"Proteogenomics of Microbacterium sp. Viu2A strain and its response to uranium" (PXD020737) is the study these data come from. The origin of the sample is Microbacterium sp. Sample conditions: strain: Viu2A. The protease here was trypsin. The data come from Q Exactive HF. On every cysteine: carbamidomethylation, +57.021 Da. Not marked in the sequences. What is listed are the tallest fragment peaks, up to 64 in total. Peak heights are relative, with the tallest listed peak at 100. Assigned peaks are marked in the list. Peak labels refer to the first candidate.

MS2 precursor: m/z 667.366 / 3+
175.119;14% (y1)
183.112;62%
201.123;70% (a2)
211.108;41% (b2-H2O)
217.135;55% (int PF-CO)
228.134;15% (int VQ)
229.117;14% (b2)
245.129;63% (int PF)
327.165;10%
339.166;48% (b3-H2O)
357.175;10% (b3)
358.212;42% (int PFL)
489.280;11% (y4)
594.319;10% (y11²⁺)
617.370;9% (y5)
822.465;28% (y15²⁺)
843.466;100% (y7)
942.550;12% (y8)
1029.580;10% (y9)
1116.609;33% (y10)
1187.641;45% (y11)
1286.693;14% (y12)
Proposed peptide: EVQPFLVASSVPEKGKER (confidence 0.99)
PTMs: none
Elemental formula: C89H146N24O28
Theoretical neutral mass: 1999.0738 Da
Backbone bonds with an ion: 11 of 17
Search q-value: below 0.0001
Neutral mass: 1999.076 Da